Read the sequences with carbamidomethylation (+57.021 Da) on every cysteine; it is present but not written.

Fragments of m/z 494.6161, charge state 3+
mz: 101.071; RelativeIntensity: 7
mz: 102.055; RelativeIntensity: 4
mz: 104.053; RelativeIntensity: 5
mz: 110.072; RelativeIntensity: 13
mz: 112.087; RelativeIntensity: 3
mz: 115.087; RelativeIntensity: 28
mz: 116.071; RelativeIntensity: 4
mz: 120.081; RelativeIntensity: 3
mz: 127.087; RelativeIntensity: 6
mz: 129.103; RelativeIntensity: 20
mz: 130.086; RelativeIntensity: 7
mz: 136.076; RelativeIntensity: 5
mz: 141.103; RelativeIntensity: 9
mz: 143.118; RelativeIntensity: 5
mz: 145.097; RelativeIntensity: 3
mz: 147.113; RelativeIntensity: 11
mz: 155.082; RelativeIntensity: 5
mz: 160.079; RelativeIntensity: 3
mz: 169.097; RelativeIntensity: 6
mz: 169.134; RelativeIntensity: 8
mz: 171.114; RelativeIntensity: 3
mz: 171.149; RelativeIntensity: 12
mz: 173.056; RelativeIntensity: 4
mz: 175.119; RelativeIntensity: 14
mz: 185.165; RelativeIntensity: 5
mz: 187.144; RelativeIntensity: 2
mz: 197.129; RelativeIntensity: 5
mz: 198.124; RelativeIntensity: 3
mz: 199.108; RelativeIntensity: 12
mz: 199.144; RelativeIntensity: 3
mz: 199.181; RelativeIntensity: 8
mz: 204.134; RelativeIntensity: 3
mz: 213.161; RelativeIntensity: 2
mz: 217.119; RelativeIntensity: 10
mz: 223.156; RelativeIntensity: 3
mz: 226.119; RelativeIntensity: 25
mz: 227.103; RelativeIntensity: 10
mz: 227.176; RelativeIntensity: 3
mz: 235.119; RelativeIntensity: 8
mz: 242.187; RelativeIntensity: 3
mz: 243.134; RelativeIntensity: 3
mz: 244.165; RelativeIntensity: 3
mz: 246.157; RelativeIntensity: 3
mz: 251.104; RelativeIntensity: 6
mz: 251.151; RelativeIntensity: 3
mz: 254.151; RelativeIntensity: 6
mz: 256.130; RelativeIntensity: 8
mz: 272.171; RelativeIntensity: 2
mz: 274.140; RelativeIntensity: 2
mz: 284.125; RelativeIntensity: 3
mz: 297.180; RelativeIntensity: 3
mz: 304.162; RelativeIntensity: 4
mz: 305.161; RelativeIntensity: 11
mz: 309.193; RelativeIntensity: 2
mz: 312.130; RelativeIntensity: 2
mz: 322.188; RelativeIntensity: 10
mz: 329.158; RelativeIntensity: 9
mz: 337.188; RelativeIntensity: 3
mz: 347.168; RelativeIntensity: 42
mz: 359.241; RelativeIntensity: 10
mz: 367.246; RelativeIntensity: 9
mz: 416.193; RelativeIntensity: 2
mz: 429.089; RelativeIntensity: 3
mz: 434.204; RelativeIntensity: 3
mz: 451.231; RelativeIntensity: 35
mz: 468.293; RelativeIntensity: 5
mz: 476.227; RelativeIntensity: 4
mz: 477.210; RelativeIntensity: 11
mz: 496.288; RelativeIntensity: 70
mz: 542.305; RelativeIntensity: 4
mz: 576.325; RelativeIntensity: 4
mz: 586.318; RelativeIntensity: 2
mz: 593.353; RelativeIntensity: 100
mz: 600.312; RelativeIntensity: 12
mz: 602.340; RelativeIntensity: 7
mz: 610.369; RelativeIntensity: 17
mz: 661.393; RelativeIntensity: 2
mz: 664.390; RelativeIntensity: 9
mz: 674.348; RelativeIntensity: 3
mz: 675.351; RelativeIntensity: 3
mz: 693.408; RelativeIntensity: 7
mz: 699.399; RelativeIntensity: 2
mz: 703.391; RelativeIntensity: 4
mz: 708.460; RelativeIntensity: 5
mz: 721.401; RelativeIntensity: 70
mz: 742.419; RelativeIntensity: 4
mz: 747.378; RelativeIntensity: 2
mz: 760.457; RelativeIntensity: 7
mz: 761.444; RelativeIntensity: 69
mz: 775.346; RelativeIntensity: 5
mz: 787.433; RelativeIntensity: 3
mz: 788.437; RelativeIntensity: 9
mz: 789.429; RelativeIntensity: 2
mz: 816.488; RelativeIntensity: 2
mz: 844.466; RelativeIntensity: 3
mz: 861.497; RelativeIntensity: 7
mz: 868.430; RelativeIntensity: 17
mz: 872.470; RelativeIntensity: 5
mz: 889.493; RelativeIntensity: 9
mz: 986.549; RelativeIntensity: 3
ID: RPLEPQPAPHLAR - 99%
Mods: none | Monoisotopic mass: 1480.8263 Da | Precursor error: +0.1 ppm | Share of listed intensity explained: 53% | Bonds covered: 9 of 12 | Observed mass: 1480.826 Da | Residues whose order the peaks leave open: R1-L3, P5-Q6
Explained peaks: 101.071 = imm Q; 102.055 = imm E; 110.072 = imm H; 112.087 = imm R-17; 141.103 = internal PA-28; 169.097 = internal PA; 175.119 = y1; 198.124 = internal PQ-28; 199.108 = internal EP-28; 223.156 = internal HL-28; 226.119 = internal PQ; 227.103 = internal EP; 235.119 = internal PH; 243.134 = internal LE; 246.157 = y2; 251.151 = internal HL; 297.180 = y5(2+); 322.188 = internal HLA; 359.241 = y3; 367.246 = b3; 468.293 = a4; 496.288 = b4; 593.353 = y5; 664.390 = y6; 693.408 = a6; 703.391 = b6-18; 721.401 = b6; 761.444 = y7; 861.497 = a8; 872.470 = b8-17; 889.493 = b8; 986.549 = b9

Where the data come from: Species: Homo sapiens. Experimental condition: clinical group: histologically normal; time: adult; material: monocytes; extract: basic reversed-phase peptide fractionation; method: basic reversed-phase fractionation, LTQ Orbitrap Velos; fraction: 15. For these spectra the fragmentation method was HCD.